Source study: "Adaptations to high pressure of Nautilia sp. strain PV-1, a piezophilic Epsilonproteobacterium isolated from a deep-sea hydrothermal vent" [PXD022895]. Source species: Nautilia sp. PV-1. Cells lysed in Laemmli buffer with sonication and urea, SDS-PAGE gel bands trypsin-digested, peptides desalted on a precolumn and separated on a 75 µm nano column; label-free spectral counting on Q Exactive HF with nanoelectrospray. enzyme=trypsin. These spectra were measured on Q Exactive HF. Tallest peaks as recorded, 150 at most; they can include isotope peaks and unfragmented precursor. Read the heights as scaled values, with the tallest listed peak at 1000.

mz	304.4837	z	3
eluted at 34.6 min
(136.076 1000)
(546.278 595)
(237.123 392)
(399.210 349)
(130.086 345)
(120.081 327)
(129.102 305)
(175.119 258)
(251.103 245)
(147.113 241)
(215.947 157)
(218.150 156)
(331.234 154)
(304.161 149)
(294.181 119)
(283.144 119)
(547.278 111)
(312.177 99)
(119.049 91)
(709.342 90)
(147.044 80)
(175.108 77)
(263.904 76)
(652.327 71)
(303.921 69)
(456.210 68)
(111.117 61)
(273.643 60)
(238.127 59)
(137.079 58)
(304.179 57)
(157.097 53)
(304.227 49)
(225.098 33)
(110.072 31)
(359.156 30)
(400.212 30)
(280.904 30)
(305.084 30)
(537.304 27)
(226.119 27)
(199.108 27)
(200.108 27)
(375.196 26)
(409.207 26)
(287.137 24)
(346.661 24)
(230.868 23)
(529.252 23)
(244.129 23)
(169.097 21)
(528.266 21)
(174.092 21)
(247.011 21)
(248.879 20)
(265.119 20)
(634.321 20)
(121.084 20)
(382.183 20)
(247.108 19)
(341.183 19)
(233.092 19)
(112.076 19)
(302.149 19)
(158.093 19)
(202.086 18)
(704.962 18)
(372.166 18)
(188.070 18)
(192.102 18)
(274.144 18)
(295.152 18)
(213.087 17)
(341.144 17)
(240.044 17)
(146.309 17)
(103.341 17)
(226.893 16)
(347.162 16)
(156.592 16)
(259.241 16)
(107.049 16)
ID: TTYFSHR, probability 99%
PTMs: none | Elemental formula: C41H58N12O12 | Cleavages seen: 5 of 6 | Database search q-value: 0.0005 | Precursor neutral mass: 910.429 Da
Explained peaks: 175.119: y1, 312.177: y2, 156.592: y2 2+, 399.210: y3, 200.108: y3 2+, 546.278: y4, 273.643: y4 2+, 709.342: y5, 158.093: y1-NH3, 295.152: y2-NH3, 382.183: y3-NH3, 528.266: y4-H2O, 529.252: y4-NH3, 346.661: y5-NH3 2+, 175.108: a2, 225.098: SH internal, 237.123: TY-CO internal, 247.108: TY-H2O internal, 265.119: TY internal, 372.166: FSH internal, 110.072: imm. H, 120.081: imm. F, 136.076: imm. Y, 121.084: imm. F M+1, 137.079: imm. Y M+1, 238.127: TY-CO internal M+1, 274.144: y4 2+ M+1, 347.162: y5-NH3 2+ M+1, 400.212: y3 M+1, 547.278: y4 M+1